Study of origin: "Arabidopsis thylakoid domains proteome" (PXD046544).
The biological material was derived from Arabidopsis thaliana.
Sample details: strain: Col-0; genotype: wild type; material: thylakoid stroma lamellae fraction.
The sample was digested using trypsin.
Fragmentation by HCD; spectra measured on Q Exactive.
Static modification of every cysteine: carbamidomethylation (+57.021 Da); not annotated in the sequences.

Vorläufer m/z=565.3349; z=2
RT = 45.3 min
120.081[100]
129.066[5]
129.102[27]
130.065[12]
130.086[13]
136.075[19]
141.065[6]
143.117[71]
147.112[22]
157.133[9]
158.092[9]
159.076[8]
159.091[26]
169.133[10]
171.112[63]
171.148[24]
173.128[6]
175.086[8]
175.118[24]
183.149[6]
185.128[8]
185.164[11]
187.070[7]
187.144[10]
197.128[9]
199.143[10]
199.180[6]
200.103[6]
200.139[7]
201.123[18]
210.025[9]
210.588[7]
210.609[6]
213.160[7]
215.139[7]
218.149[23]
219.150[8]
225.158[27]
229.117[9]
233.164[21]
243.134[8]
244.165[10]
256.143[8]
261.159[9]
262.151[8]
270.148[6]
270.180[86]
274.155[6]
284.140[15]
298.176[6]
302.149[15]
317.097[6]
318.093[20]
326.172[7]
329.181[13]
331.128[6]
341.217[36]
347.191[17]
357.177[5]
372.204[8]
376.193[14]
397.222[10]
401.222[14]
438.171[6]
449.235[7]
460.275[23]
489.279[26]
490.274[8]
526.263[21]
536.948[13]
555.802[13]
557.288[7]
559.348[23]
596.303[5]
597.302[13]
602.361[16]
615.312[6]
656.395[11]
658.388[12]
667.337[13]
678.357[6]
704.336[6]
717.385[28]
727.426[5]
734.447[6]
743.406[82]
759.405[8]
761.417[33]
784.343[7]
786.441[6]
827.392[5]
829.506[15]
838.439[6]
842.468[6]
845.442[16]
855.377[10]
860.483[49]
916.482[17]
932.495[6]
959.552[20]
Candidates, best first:
1) GLVVW(+15.99)VLEAK - 0.90
Theoretical neutral mass: 1128.6543 Da
Intensity explained: 40%
Bond coverage: 8 of 9
From protein: NAD(P)H-quinone oxidoreductase subunit N, chloroplastic (ndhN, Q9LVM2)
Protein's organism: Arabidopsis thaliana
Neutral mass: 1128.655 Da
Order taken from the database: G1-L2
Interpreted peaks: y1-H2O 129.102, y1-NH3 130.086, a2 143.117, y1 147.112, imm. W 159.091, b2 171.112, y2-H2O 200.139, y2-NH3 201.123, y2 218.149, y2 iso1 219.150, b3 270.180, y3-H2O 329.181, y3 347.191, y6-H2O++ 372.204, y4 460.275, y5 559.348, y6-H2O 743.406, y6 761.417, y7-H2O 842.468, y7 860.483, y8 959.552